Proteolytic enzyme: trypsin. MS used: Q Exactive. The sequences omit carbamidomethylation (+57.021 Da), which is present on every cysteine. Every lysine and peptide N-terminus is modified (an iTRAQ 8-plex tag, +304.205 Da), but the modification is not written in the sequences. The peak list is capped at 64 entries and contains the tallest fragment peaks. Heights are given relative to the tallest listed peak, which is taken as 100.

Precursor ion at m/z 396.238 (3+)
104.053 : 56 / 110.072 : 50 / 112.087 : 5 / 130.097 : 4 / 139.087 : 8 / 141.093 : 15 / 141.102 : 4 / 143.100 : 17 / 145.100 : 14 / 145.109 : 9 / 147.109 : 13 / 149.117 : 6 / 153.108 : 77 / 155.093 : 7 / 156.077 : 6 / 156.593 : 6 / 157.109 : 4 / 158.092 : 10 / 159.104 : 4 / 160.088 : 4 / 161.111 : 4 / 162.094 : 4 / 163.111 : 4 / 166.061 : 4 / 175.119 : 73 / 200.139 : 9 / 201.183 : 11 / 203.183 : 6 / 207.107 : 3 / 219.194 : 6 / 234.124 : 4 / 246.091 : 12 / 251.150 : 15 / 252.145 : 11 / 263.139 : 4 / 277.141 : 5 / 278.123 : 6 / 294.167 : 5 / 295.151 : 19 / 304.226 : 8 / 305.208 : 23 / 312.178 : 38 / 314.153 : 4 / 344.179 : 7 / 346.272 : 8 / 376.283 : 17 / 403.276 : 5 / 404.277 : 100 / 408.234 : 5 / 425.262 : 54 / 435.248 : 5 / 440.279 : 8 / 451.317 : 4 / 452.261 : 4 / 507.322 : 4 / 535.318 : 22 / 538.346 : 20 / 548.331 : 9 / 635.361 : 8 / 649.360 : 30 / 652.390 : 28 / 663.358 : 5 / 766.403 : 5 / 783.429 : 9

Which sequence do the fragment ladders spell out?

Precursor at m/z 396.238 and 3+, hence neutral mass 1185.692 Da.

Here is the y series, read from the C-terminus and starting from water plus a proton (19.018):
y1 175.119: +156.101 = R
y2 312.178: +137.059 = H
y3 425.262: +113.084 = L/I
y4 538.346: +113.084 = L/I
y5 652.390: +114.044 = N
y6 783.429: +131.039 = M
Beyond the last y ion, up to the whole peptide (MH+): 403.27 = V with the terminal +304.21

Starting from a proton (1.007), the b series reads from the N-terminus:
b1 404.277: +403.270 = V with the terminal +304.21
b2 535.318: +131.041 = M
b3 649.360: +114.042 = N

For the matched peptide, VMNILHR, the calculated mass is 1185.696 Da. Note that the steps do not separate L from I.

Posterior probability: 0.99
Peak assignments: 104.053 [M immonium], 110.072 [H immonium], 112.087 [R-NH3 immonium], 156.593 [y_2++], 157.109 [y_1-H2O], 158.092 [y_1-NH3], 175.119 [y_1], 246.091 [MN internal], 251.150 [LH internal], 294.167 [y_2-H2O], 295.151 [y_2-NH3], 312.178 [y_2], 376.283 [a_1], 404.277 [b_1], 408.234 [y_3-NH3], 425.262 [y_3], 507.322 [a_2], 535.318 [b_2], 538.346 [y_4], 635.361 [y_5-NH3], 649.360 [b_3], 652.390 [y_5], 766.403 [y_6-NH3], 783.429 [y_6]